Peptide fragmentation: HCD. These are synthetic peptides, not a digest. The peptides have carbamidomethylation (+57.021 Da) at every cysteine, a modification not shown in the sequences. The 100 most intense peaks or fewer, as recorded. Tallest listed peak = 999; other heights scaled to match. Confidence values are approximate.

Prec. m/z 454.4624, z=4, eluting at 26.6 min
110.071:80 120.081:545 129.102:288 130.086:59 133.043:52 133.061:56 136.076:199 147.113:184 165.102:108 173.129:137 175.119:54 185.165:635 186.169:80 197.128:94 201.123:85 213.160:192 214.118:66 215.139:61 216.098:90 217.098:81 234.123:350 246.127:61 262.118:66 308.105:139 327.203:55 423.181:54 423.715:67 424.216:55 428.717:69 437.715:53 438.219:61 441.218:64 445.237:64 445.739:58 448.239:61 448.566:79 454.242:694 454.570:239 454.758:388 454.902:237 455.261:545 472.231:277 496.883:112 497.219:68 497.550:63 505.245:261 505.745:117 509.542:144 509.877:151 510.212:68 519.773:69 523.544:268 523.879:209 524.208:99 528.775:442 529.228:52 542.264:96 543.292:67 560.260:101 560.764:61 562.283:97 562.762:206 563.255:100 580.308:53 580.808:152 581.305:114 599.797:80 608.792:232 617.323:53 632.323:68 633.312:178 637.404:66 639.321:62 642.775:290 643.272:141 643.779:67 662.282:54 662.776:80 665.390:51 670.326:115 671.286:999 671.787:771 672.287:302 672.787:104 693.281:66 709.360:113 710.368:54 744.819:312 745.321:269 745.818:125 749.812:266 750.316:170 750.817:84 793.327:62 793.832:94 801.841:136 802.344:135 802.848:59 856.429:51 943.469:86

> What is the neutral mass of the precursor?
Evaluating 4 × (m/z − 1.00728) gives 1813.820 Da.

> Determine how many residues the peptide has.
The peptide is 14 residues long.

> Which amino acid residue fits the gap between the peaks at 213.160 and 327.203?
For a gap of 114.043, the match is asparagine (N), with residue mass 114.043.

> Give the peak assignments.
147.113 y1, 709.360 y5, 423.715 y6++, 505.245 y7++, 562.762 y8++, 642.775 y9++, 671.286 y10++, 744.819 y11++, 496.883 y11+++, 801.841 y12++, 213.160 b2, 327.203 b3, 129.102 y1-H2O, 130.086 y1-NH3, 662.282 y10-H2O++, 662.776 y10-NH3++, 793.327 y12-NH3++, 185.165 a2, 214.118 internal-VN, 234.123 internal-NF-CO, 262.118 internal-NF, 563.255 internal-QYRD, 110.071 immonium H, 120.081 immonium F, 133.043 immonium C(cam), 136.076 immonium Y, 186.169 a2 M+1, 424.216 y6++ M+1, 497.219 y11+++ M+1, 497.550 y11+++ M+2, 505.745 y7++ M+1, 643.272 y9++ M+1, 643.779 y9++ M+2, 671.787 y10++ M+1, 672.287 y10++ M+2, 672.787 y10++ M+3, 710.368 y5 M+1, 745.321 y11++ M+1, 745.818 y11++ M+2, 793.832 y12-NH3++ M+1, 802.344 y12++ M+1, 802.848 y12++ M+2

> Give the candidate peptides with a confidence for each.
LVNFGCDYHQYRDK (prob. 99%)

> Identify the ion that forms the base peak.
Ion: y10++. m/z: 671.286. Corresponds to the last 10 residues (GCDYHQYRDK), charge 2+.

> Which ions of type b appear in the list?
b2 and b3.